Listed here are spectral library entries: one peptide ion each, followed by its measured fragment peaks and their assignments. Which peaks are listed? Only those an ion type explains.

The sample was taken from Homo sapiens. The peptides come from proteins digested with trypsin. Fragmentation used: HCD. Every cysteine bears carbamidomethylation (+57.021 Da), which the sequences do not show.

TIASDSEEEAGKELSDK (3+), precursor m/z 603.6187
102.056 10 imm E
129.103 66 y(1)-H2O
130.087 12 y(1)-NH3
147.113 27 y(1)
187.145 100 a(2)
215.139 23 b(2)
346.125 5 internal SEE
349.172 8 y(3)
387.188 11 internal IASD
591.302 5 y(5)
661.309 10 y(12)²⁺
718.824 8 y(13)²⁺
762.338 13 y(14)²⁺
776.416 10 y(7)
788.853 7 y(15)-H2O²⁺
797.858 49 y(15)²⁺
847.453 11 y(8)
976.499 7 y(9)
1105.538 7 y(10)
Estimated confidence: 99%

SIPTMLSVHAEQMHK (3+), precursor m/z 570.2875
102.055 8 imm E
104.053 6 imm M
110.072 52 imm H
129.102 26 y(1)-H2O
130.086 11 y(1)-NH3
147.113 16 y(1)
171.113 18 internal PT-CO
173.128 100 a(2)
181.097 10 internal PT-H2O
183.113 4 b(2)-H2O
199.108 17 internal PT
201.123 23 b(2)
205.100 4 internal TM-CO
233.095 6 internal TM
284.172 9 y(2)
312.137 7 internal PTM-H2O
330.148 10 internal PTM
440.708 10 y(7)²⁺
443.232 6 internal IPTM
503.582 35 y(13)³⁺
530.263 4 b(5)
533.759 10 y(9)²⁺
590.300 14 y(10)²⁺
655.820 24 y(11)²⁺
672.311 7 y(5)
697.338 9 y(12)-H2O²⁺
706.344 33 y(12)²⁺
743.349 15 y(6)
745.866 5 y(13)-H2O²⁺
754.869 30 y(13)²⁺
880.406 22 y(7)
979.479 7 y(8)
1066.508 15 y(9)
1179.592 6 y(10)
Estimated confidence: 99%

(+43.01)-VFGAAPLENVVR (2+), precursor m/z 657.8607
183.148 2 internal PL-CO
200.102 3 internal GAA
205.097 6 internal FG
211.143 2 internal PL
276.133 18 internal FGA
290.149 14 b(2)
297.154 4 internal GAAP
319.176 5 a(3)
347.170 52 b(3)
413.742 14 y(7)²⁺
418.206 21 b(4)
449.260 3 y(8)²⁺
487.296 5 y(4)
489.243 2 b(5)
616.337 4 y(5)
729.422 3 y(6)
809.447 2 y(7)-NH3
826.476 100 y(7)
897.512 28 y(8)
968.549 10 y(9)
1025.571 24 y(10)
1172.638 12 y(11)
Estimated confidence: 99%

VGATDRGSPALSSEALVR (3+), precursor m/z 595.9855
129.102 8 a(2)
141.102 5 internal PA-CO
157.060 2 internal SS-H2O
157.097 12 b(2)
169.097 10 internal PA
173.128 2 internal LS-CO
175.071 5 internal SS
175.119 16 y(1)
183.113 4 internal LS-H2O
201.123 8 internal LS
217.081 2 internal TD
228.135 3 b(3)
274.188 13 y(2)
282.181 7 internal PAL
387.272 18 y(3)
447.725 3 b(10)-H2O²⁺
456.730 6 b(10)²⁺
458.309 60 y(4)
513.273 6 b(11)²⁺
521.799 2 y(10)²⁺
569.342 2 y(5)-H2O
587.353 41 y(5)
674.384 56 y(6)
726.360 2 b(8)-H2O
743.407 5 y(7)-H2O
744.363 25 b(8)
761.415 100 y(7)
815.424 5 y(16)²⁺
843.950 11 y(17)²⁺
856.492 3 y(8)-H2O
874.502 22 y(8)
884.461 2 a(10)
912.454 51 b(10)
1025.539 17 b(11)
Estimated confidence: 99%

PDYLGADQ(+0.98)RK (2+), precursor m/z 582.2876
129.102 11 y(1)-H2O
130.086 10 y(1)-NH3
136.076 19 imm Y
147.113 16 y(1)
159.076 6 internal AD-CO
185.092 29 a(2)
187.071 3 internal AD
213.087 100 b(2)
244.093 10 internal GAD
348.155 4 a(3)
376.150 70 b(3)
415.229 5 y(3)-NH3
432.256 4 y(3)
461.239 10 a(4)
489.234 5 b(4)
530.257 4 y(4)-NH3
601.293 3 y(5)-NH3
658.315 31 y(6)-NH3
675.341 31 y(6)
732.320 3 b(7)
771.400 11 y(7)-NH3
788.426 11 y(7)
934.461 14 y(8)-NH3
951.490 8 y(8)
1049.488 15 y(9)-NH3
1066.517 9 y(9)
Estimated confidence: 98%